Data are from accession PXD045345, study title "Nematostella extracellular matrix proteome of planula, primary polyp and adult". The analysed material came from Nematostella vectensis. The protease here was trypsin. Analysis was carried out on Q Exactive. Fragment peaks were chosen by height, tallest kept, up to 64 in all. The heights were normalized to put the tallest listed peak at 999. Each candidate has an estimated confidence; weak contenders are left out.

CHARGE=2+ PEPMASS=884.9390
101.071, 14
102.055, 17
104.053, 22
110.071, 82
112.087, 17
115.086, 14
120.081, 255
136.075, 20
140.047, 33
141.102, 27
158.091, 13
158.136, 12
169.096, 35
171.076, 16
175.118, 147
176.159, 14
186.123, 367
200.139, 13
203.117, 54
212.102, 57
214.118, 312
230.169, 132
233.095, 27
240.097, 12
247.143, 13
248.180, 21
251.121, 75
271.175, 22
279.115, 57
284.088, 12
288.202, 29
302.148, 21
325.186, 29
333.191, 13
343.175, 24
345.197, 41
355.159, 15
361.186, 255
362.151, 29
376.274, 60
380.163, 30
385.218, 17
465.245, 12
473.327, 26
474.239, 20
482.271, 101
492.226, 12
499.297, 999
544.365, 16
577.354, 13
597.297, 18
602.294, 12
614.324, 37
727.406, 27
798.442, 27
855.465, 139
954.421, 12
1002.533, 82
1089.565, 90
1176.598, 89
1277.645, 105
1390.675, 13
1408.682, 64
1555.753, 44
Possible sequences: {"NVFMTSSFGALDPNLR": "confident, 99%"}
Elemental formula: C78H121N21O24S; Calculated mass: 1767.8614 Da; Mass error: +1.2 ppm; Matched intensity: 82%; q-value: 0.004; Taxon: Nematostella vectensis; Observed mass: 1767.863 Da; Order not fixed by the main ion series: N1-V2, P13-N14
Annotation: 175.12: y(1)+, 288.20: y(2)+, 499.30: y(4)+, 614.32: y(5)+, 727.41: y(6)+, 798.44: y(7)+, 855.47: y(8)+, 1002.53: y(9)+, 1089.57: y(10)+, 1176.60: y(11)+, 1277.65: y(12)+, 1408.68: y(13)+, 1555.75: y(14)+, 214.12: b(2)+, 361.19: b(3)+, 492.23: b(4)+, 158.09: y(1)-NH3+, 271.18: y(2)-NH3+, 385.22: y(3)-NH3+, 482.27: y(4)-NH3+, 597.30: y(5)-NH3+, 1390.68: y(13)-H2O+, 343.18: b(3)-H2O+, 186.12: a(2)+, 333.19: a(3)+, 212.10: internal-PN, 233.10: internal-MT, 247.14: internal-VF, 251.12: internal-FM-CO, 279.12: internal-FM, 325.19: internal-PNL, 362.15: internal-FMT-H2O, 380.16: internal-FMT, 104.05: immonium M, 112.09: immonium R-NH3, 120.08: immonium F